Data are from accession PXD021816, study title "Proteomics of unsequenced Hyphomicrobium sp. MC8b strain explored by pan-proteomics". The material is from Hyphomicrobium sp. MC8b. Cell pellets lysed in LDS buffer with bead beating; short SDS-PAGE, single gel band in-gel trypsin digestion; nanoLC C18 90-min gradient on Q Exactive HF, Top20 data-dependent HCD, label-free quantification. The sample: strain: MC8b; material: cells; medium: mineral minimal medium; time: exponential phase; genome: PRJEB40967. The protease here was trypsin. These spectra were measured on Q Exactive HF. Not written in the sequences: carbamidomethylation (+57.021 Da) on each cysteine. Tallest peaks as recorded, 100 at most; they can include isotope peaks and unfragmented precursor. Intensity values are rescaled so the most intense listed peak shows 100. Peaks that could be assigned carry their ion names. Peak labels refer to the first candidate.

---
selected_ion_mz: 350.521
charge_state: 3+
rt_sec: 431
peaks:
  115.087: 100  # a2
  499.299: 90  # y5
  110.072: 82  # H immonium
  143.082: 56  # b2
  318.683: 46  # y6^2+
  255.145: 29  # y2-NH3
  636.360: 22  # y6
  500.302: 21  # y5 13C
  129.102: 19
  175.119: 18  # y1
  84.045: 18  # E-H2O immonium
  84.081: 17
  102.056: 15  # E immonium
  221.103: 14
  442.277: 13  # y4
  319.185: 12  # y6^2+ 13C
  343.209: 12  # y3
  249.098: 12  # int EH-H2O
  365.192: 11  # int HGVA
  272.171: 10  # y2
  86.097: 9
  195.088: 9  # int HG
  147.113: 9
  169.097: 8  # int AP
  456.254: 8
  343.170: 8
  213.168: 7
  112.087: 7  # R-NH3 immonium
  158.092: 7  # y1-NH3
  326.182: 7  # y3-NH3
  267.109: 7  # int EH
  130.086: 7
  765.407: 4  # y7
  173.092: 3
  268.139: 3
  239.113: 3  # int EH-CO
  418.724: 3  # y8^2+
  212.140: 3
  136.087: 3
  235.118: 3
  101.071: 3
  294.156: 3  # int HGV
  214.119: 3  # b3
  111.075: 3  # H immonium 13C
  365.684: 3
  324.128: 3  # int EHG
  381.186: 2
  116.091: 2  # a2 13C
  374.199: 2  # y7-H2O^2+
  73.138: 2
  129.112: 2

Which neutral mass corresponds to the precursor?
Taking the proton mass 1.00728 off the m/z and then multiplying by 3 gives 1048.541 Da.

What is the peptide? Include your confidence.
AAAAEHGVAPR
How sure: very high

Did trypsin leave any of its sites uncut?
None.

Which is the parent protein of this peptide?
Ribonuclease D (rnd, A0A1I7NQD7, Hyphomicrobium facile), residues 316 to 326; number of other genes with the same peptide: 1.

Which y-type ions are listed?
y1, y2, y3, y4, y5, y6, y7 and y8.